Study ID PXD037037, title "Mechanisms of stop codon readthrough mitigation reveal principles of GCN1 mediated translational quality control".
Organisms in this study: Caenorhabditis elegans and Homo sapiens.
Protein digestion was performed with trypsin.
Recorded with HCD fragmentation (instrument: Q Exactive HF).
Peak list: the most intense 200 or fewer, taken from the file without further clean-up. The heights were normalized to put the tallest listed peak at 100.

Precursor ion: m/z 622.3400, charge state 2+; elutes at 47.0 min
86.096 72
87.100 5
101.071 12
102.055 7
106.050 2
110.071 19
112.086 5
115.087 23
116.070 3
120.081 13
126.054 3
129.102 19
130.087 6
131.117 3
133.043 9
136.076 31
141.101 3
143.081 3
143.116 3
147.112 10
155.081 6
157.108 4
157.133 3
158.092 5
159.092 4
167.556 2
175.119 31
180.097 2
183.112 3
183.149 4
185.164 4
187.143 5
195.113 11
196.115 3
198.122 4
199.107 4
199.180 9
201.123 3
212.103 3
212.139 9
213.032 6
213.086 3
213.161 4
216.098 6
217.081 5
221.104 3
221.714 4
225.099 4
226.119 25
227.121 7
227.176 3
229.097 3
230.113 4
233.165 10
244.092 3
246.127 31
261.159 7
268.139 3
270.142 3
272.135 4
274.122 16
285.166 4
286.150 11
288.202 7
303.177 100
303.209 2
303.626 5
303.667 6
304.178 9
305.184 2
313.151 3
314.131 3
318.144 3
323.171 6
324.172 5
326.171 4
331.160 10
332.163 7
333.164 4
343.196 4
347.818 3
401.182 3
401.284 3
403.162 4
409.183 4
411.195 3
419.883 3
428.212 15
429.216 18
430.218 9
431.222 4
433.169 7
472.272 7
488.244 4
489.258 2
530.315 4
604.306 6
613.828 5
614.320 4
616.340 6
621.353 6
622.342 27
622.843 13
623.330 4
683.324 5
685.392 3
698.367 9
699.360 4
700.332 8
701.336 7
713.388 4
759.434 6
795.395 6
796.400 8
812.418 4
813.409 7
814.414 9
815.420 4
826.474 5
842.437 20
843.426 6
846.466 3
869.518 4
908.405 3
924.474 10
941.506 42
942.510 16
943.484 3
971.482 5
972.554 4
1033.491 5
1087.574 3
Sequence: RDTINLLDQR (confidence 0.99)
Modified residues: none
Formula: C51H90N18O18
Theoretical neutral mass: 1242.6680 Da
Matched intensity: 35%
Cleavages seen: 6 of 9
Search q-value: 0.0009
Protein: Golgi membrane protein 1 (GOLM1, Q8NBJ4)
Precursor neutral mass: 1242.665 Da
Residues the ladder does not order: T3-L6
Identified fragments:
mz,ion
175.12,y1 +R
303.18,y2 +Q
972.55,y8
1087.57,y9 +D
272.14,b2 +RD
713.39,b6
826.47,b7 +L
941.51,b8 +D
157.11,y1-H2O
158.09,y1-NH3
285.17,y2-H2O
286.15,y2-NH3
401.18,y3-NH3
924.47,b8-NH3
613.83,prec-NH3++
622.34,prec++
86.10,immonium L/I
101.07,immonium Q
112.09,immonium R-NH3
87.10,immonium L/I isotope
622.84,prec++ isotope
942.51,b8 isotope